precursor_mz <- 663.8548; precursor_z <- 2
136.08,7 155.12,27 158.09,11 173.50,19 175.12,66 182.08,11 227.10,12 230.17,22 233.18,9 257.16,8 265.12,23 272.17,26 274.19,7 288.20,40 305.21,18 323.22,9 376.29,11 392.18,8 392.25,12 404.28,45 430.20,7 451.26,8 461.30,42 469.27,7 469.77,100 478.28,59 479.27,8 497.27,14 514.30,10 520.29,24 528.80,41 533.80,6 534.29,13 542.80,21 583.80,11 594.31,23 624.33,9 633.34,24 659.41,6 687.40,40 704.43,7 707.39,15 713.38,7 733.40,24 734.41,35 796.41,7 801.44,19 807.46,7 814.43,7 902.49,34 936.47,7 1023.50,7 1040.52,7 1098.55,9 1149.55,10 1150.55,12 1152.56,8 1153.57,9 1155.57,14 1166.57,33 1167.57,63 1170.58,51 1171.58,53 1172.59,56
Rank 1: (tmtpro)-SSDIVSC(cam)VR (prob. 90%)
Cleavages seen: 5 of 8
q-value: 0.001
Protein: GTPase activating protein and VPS9 domains 1 (Gapvd1, A0A8I5Y674)
Observed mass: 1325.695 Da
Order taken from the database: S2-D3, V5-C7
Annotated peaks:
ion	m/z
y(1)-NH3	158.09
y(1)	175.12
y(2)-NH3	257.16
y(2)	274.19
tag ion	305.21
b(1)	392.25
b(3)	594.31
b(4)	707.39
y(6)	733.40

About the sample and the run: Sample origin: Rattus norvegicus. Conditions of this sample: material: whole brain. Digestion was done with trypsin. Measured on Orbitrap Fusion (HCD).